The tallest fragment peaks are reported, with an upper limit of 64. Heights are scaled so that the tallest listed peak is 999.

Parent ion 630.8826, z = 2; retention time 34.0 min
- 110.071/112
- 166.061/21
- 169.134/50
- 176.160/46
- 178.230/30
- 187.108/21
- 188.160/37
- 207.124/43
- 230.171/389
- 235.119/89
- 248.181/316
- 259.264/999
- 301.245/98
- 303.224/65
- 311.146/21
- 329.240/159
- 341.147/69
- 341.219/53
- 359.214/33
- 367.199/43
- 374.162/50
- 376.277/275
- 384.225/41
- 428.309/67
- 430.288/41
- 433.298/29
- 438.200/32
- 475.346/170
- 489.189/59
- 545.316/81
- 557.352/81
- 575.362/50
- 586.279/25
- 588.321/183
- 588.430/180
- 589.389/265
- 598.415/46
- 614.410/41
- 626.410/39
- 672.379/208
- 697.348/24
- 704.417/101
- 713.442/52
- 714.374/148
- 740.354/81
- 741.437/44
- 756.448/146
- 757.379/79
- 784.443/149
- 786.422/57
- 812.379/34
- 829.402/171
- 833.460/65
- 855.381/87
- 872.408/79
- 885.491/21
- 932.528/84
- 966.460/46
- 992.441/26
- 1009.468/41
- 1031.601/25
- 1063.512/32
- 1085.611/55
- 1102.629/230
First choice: (tmt)-VVEDNVK(tmt) [99%]
Modified residues: a TMT 6/10/11-plex tag on the N-terminus and a TMT 6/10/11-plex tag on K7 | Chemical formula: C50[13C]8H99N11[15N]2O17 | Share of listed intensity explained: 31% | Backbone bonds with an ion: 6 of 6 | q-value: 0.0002 | Source protein: Polyisoprenyl-teichoic acid--peptidoglycan teichoic acid transferase TagU (lytR, A0A0G2YWL8) | Organism: Bacillus subtilis | Measured neutral mass: 1259.751 Da | Order taken from the database: none
Peak annotations:
  230.171 whole tag
  301.245 a1
  329.240 b1
  376.277 y1
  428.309 b2
  475.346 y2
  557.352 b3
  589.389 y3
  672.379 b4
  704.417 y4
  786.422 b5
  833.460 y5
  885.491 b6
  932.528 y6

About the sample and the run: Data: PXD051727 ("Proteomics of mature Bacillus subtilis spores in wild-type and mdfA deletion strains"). The biological material was derived from Bacillus subtilis PY79. Conditions of this sample: strain: PY79; material: mature spores; extract: high pH reversed-phase peptide fraction; fraction: 2. Enzyme: trypsin. Spectrometer: Orbitrap Fusion.